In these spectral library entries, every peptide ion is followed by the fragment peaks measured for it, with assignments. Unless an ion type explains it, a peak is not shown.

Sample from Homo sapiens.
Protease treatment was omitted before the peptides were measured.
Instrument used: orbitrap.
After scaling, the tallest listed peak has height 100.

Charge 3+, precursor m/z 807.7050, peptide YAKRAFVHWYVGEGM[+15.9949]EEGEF
(1664.833,100.0) [b14]
(1940.918,99.3) [b16]
(1811.875,95.3) [b15]
(1421.746,89.7) [b11]
(187.072,52.2) [int(GE)]
(1607.817,42.5) [b13]
(2126.983,39.2) [b18]
(1322.687,33.2) [b10]
(1159.617,24.5) [b9]
(277.119,24.0) [y2-18]
(836.478,23.8) [b7]
(973.536,22.1) [b8]
(487.275,12.5) [b8^2]
(1128.510,12.1) [b19^2]
(316.116,7.3) [int(EEG)]
(298.104,7.0) [int(EEG-18)]
(277.086,6.3) [int(M[+15.9949]E)]
(1063.995,6.1) [b18^2]
(970.963,3.4) [b16^2]
Reliability: 0.99

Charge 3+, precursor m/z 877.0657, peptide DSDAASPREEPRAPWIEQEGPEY
(2222.013,100.0) [b20]
(2448.107,35.5) [b22]
(1907.890,31.4) [b17]
(2035.949,25.7) [b18]
(1778.845,20.7) [b16]
(1083.000,11.8) [b19^2]
(408.177,9.9) [y3]
(1665.763,9.6) [b15]
(227.103,9.3) [int(EP)]
(2194.016,7.5) [a20]
(2420.104,7.1) [a22]
(1750.859,6.8) [a16]
(2241.054,6.1) [y19]
(2170.016,5.6) [y18]
(2204.003,5.4) [b20-18]
(284.124,5.0) [int(EGP)]
(1058.441,5.0) [b10]
(2146.984,4.6) [b19-18]
(465.199,4.0) [y4]
(182.082,3.7) [y1]
(2431.099,3.4) [b22-17]
(2007.956,3.1) [a18]
(390.166,2.9) [y3-18]
(2018.938,2.2) [b18-17]
(199.109,2.2) [int(EP-28)]
(293.113,2.1) [y2-18]
(318.093,1.7) [b3]
(1637.772,1.2) [a15]
(300.083,1.2) [b3-18]
(594.242,1.0) [y5]
Reliability: 0.99